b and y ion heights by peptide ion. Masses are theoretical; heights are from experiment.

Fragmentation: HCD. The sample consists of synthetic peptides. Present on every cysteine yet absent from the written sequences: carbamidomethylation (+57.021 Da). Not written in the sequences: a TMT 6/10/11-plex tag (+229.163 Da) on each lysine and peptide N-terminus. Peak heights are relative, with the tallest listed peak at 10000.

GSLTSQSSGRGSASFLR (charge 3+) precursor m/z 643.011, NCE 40
mass=175.119, height=10000 (y1); mass=287.192, height=800 (b1); mass=288.203, height=600 (y2)
mass=374.224, height=2100 (b2); mass=435.271, height=400 (y3); mass=487.308, height=2900 (b3)
mass=519.278, height=400 (y10^2); mass=522.303, height=500 (y4); mass=562.794, height=300 (y11^2)
mass=588.355, height=2800 (b4); mass=593.341, height=600 (y5); mass=595.820, height=500 (b10^2)
mass=667.847, height=300 (b12^2); mass=670.339, height=400 (y13^2); mass=675.387, height=2000 (b5)
mass=680.373, height=800 (y6); mass=703.365, height=900 (b13^2); mass=720.863, height=300 (y14^2)
mass=737.394, height=3201 (y7); mass=746.881, height=3201 (b14^2); mass=777.405, height=900 (y15^2)
mass=803.446, height=1200 (b6); mass=820.416, height=1500 (b15^2); mass=820.921, height=2000 (y16^2)
mass=876.958, height=1200 (b16^2); mass=890.478, height=700 (b7); mass=977.510, height=600 (b8)

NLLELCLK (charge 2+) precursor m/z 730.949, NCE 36
mass=344.213, height=9600 (b1); mass=376.276, height=7202 (y1); mass=457.297, height=9102 (b2)
mass=489.360, height=3701 (y2); mass=570.381, height=6099 (b3); mass=649.390, height=6299 (y3)
mass=699.424, height=10000 (b4); mass=762.474, height=5801 (y4); mass=812.508, height=4600 (b5)
mass=891.517, height=5801 (y5); mass=972.539, height=3601 (b6); mass=1004.601, height=5200 (y6)
mass=1085.623, height=1500 (b7); mass=1117.685, height=3000 (y7)

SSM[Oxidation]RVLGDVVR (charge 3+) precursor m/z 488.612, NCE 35
mass=175.119, height=10000 (y1); mass=274.187, height=600 (y2); mass=317.202, height=600 (b1)
mass=329.698, height=400 (y6^2); mass=354.189, height=1400 (b4^2); mass=373.256, height=8599 (y3)
mass=404.234, height=1200 (b2); mass=457.283, height=2200 (y8^2); mass=460.265, height=400 (b6^2)
mass=488.283, height=6001 (y4); mass=545.304, height=5400 (y5); mass=546.289, height=7402 (b8^2)
mass=551.270, height=200 (b3); mass=595.824, height=2200 (b9^2); mass=645.358, height=1200 (b10^2)
mass=658.388, height=3401 (y6); mass=757.457, height=1600 (y7)

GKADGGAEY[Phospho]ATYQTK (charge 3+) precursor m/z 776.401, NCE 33
mass=303.195, height=100 (y3^2); mass=322.728, height=300 (b2^2); mass=358.247, height=400 (b3^2)
mass=376.276, height=2000 (y1); mass=384.726, height=200 (y4^2); mass=415.760, height=10000 (b4^2)
mass=444.271, height=400 (b5^2); mass=472.782, height=900 (b6^2); mass=477.323, height=2900 (y2)
mass=508.300, height=1500 (b7^2); mass=572.822, height=2700 (b8^2); mass=605.382, height=2700 (y3)
mass=694.337, height=2500 (b9^2); mass=729.855, height=2700 (b10^2); mass=768.445, height=2300 (y4)
mass=780.379, height=1600 (b11^2); mass=830.514, height=600 (b4); mass=861.911, height=600 (b12^2)
mass=869.493, height=1801 (y5); mass=925.940, height=700 (b13^2); mass=940.530, height=1100 (y6)
mass=944.557, height=100 (b6); mass=1015.594, height=200 (b7); mass=1144.636, height=200 (b8)
mass=1183.560, height=300 (y7); mass=1312.602, height=100 (y8); mass=1383.640, height=100 (y9)
mass=1497.682, height=1000 (y11)

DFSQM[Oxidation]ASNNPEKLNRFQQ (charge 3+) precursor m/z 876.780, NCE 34
mass=147.076, height=1801 (y1); mass=275.135, height=700 (y2); mass=345.197, height=10000 (b1)
mass=422.203, height=500 (y3); mass=492.266, height=3999 (b2); mass=578.305, height=1899 (y4)
mass=579.298, height=4800 (b3); mass=581.848, height=3799 (y7^2); mass=646.370, height=300 (y8^2)
mass=692.347, height=2000 (y5); mass=694.896, height=6602 (y9^2); mass=707.356, height=6802 (b4)
mass=751.917, height=1899 (y10^2); mass=805.432, height=2600 (y6); mass=808.939, height=2300 (y11^2)
mass=852.455, height=1600 (y12^2); mass=854.392, height=1300 (b5); mass=887.974, height=2000 (y13^2)
mass=1162.689, height=1100 (y7); mass=1291.732, height=500 (y8); mass=1388.785, height=3000 (y9)

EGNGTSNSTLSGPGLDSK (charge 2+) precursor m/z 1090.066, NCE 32
mass=359.213, height=1600 (b1); mass=376.276, height=1400 (y1); mass=416.234, height=400 (b2)
mass=463.308, height=10000 (y2); mass=530.277, height=1200 (b3); mass=578.335, height=1801 (y3)
mass=587.299, height=600 (b4); mass=688.346, height=1100 (b5); mass=691.419, height=400 (y4)
mass=748.440, height=400 (y5); mass=775.378, height=600 (b6); mass=845.493, height=2500 (y6)
mass=889.421, height=1100 (b7); mass=902.514, height=3601 (y7); mass=910.963, height=200 (y17^2)
mass=976.453, height=1100 (b8); mass=989.547, height=3000 (y8); mass=1077.501, height=1300 (b9)
mass=1102.631, height=1100 (y9); mass=1190.585, height=1801 (b10); mass=1203.678, height=600 (y10)
mass=1277.617, height=1500 (b11); mass=1290.710, height=400 (y11); mass=1334.639, height=1000 (b12)
mass=1491.785, height=200 (y13); mass=1716.824, height=700 (b16)

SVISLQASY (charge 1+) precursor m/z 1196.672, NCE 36
mass=269.113, height=100 (y2); mass=317.202, height=6099 (b1); mass=416.271, height=10000 (b2)
mass=529.355, height=7402 (b3); mass=616.387, height=9702 (b4); mass=729.471, height=2900 (b5)
mass=857.529, height=3501 (b6); mass=928.567, height=800 (b7); mass=1015.599, height=300 (b8)

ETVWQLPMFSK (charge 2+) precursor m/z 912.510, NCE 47
mass=359.213, height=7300 (b1); mass=376.276, height=2200 (y1); mass=460.260, height=10000 (b2)
mass=463.308, height=2300 (y2); mass=559.329, height=6602 (b3); mass=610.376, height=1500 (y3)
mass=741.417, height=500 (y4); mass=745.408, height=2300 (b4); mass=838.469, height=2100 (y5)
mass=873.467, height=1500 (b5); mass=951.553, height=300 (y6); mass=986.551, height=300 (b6)

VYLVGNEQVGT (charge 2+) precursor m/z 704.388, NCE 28
mass=120.066, height=300 (y1); mass=177.087, height=500 (y2); mass=276.155, height=900 (y3)
mass=329.239, height=700 (b1); mass=404.214, height=300 (y4); mass=492.302, height=1100 (b2)
mass=605.386, height=5000 (b3); mass=704.454, height=10000 (b4); mass=761.476, height=2800 (b5)
mass=803.389, height=200 (y8); mass=875.519, height=3301 (b6); mass=1004.561, height=3701 (b7)
mass=1132.620, height=5601 (b8); mass=1231.688, height=1100 (b9)

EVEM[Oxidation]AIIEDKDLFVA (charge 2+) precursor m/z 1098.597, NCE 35
mass=359.213, height=10000 (b1); mass=458.281, height=5332 (b2); mass=587.324, height=8667 (b3)
mass=734.359, height=1777 (b4); mass=805.396, height=3110 (b5); mass=816.950, height=889 (b10^2)
mass=874.463, height=7334 (b11^2); mass=918.480, height=2888 (b6); mass=919.495, height=444 (y14^2)
mass=921.561, height=7334 (y6); mass=931.005, height=4888 (b12^2); mass=1004.539, height=6001 (b13^2)
mass=1031.564, height=2666 (b7); mass=1036.588, height=3333 (y7); mass=1054.073, height=2888 (b14^2)
mass=1160.607, height=667 (b8); mass=1165.630, height=3555 (y8); mass=1275.634, height=2000 (b9)
mass=1278.714, height=4666 (y9); mass=1391.798, height=2222 (y10); mass=1462.835, height=2222 (y11)
mass=1609.871, height=444 (y12)

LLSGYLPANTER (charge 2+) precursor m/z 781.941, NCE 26
mass=175.119, height=5898 (y1); mass=304.162, height=600 (y2); mass=343.254, height=10000 (b1)
mass=456.338, height=7300 (b2); mass=519.252, height=300 (y4); mass=543.370, height=3501 (b3)
mass=600.392, height=1400 (b4); mass=687.342, height=5898 (y6); mass=763.455, height=3999 (b5)
mass=800.426, height=2200 (y7); mass=876.539, height=9800 (b6); mass=963.489, height=900 (y8)
mass=1020.511, height=3501 (y9); mass=1044.629, height=1000 (b8); mass=1107.543, height=7202 (y10)
mass=1158.672, height=900 (b9); mass=1220.627, height=8101 (y11); mass=1388.762, height=2500 (b11)

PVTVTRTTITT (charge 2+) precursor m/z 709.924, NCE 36
mass=120.066, height=1700 (y1); mass=221.113, height=5498 (y2); mass=327.223, height=1000 (b1)
mass=426.291, height=6802 (b2); mass=442.282, height=4199 (b6^2); mass=492.806, height=2200 (b7^2)
mass=527.339, height=5898 (b3); mass=543.329, height=5498 (b8^2); mass=599.871, height=7500 (b9^2)
mass=626.407, height=8398 (b4); mass=650.395, height=10000 (b10^2); mass=692.394, height=3401 (y6)
mass=727.455, height=3601 (b5); mass=793.441, height=2400 (y7); mass=892.510, height=4299 (y8)
mass=993.557, height=7900 (y9); mass=1092.626, height=4399 (y10)

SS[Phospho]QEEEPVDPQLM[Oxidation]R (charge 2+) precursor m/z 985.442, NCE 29
mass=175.119, height=800 (y1); mass=317.202, height=300 (b1); mass=484.201, height=500 (b2)
mass=660.350, height=10000 (y5); mass=741.302, height=600 (b4); mass=775.377, height=300 (y6)
mass=870.344, height=700 (b5); mass=971.498, height=700 (y8); mass=999.387, height=2100 (b6)
mass=1100.541, height=400 (y9); mass=1229.583, height=300 (y10); mass=1310.535, height=4700 (b9)

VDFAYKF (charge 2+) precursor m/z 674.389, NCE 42
mass=329.239, height=2900 (b1); mass=444.266, height=10000 (b2); mass=523.344, height=3000 (y2)
mass=591.334, height=3799 (b3); mass=591.850, height=500 (b6^2); mass=662.371, height=4600 (b4)
mass=686.407, height=2200 (y3); mass=757.445, height=1500 (y4); mass=825.434, height=1801 (b5)
mass=904.513, height=1400 (y5); mass=1019.540, height=1100 (y6)